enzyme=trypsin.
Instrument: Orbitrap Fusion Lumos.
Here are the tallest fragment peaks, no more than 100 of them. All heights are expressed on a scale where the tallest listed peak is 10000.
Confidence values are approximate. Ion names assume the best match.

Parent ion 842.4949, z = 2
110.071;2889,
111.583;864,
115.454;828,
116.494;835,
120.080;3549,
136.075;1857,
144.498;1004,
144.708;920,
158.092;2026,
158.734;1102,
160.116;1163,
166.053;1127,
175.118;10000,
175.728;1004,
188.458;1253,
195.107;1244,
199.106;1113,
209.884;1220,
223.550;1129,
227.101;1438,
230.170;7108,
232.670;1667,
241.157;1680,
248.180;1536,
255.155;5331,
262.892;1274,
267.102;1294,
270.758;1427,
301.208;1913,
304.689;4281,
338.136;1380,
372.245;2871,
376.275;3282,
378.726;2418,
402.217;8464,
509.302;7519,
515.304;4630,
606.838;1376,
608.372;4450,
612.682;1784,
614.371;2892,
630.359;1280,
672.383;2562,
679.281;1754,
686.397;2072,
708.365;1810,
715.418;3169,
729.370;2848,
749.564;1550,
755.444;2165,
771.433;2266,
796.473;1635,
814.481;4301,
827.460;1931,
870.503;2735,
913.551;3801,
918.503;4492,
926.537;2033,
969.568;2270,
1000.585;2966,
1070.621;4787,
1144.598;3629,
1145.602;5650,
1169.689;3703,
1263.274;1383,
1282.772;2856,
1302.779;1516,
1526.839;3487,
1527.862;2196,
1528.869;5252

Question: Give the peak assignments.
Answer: [(175.118, "y1 +R"), (771.433, "y7"), (870.503, "y8 +V"), (969.568, "y9 +V"), (1070.621, "y10 +T"), (1169.689, "y11 +V"), (1282.772, "y12 +I"), (402.217, "b2 +(+229.16)-GD"), (515.304, "b3 +I"), (614.371, "b4 +V"), (715.418, "b5 +T"), (814.481, "b6 +V"), (913.551, "b7 +V"), (1000.585, "b8 +S"), (158.092, "y1-NH3"), (796.473, "b6-H2O"), (230.170, "whole tag")]

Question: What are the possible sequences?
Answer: (+229.16)-GDIVTVVSPALLDR (0.99)